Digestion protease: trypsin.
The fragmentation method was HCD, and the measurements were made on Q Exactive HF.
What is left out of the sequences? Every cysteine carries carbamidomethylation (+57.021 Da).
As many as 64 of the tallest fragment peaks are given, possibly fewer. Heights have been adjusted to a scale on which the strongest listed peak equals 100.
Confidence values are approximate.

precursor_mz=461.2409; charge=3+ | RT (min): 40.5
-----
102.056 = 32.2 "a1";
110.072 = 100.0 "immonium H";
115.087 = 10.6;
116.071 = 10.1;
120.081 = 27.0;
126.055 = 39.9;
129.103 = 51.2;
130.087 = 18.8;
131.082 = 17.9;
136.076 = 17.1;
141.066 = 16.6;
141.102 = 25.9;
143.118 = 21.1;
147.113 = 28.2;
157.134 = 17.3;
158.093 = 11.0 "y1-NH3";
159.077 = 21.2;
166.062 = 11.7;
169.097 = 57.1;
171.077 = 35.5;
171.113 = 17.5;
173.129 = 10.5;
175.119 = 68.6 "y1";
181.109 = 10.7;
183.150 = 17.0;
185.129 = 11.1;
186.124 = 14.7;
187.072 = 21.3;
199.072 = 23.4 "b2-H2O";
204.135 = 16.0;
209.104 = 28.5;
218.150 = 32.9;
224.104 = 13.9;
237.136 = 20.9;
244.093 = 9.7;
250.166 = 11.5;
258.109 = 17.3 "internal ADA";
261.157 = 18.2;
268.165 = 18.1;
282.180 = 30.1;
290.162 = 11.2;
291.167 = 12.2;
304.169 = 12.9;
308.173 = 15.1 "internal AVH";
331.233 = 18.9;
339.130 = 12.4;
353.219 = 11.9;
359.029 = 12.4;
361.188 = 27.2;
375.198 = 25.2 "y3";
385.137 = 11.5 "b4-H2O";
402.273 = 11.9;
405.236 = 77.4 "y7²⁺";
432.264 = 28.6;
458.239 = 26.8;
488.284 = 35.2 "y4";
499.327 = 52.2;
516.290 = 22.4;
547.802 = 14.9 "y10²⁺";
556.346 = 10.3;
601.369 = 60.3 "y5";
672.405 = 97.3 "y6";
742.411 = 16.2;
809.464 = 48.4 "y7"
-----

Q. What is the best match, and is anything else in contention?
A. ESADAVHALLAER
P(correct): 99%
Competing matches: n/a

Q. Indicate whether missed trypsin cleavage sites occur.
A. No missed sites.

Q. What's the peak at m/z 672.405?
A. m/z: 672.405 | Ion: y6 | Description: the last 6 residues (ALLAER), charge 1+

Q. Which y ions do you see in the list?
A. y1, y3, y4, y5, y6, y7 and y10.

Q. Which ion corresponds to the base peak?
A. m/z 110.072 represents immonium H, namely the immonium ion of histidine.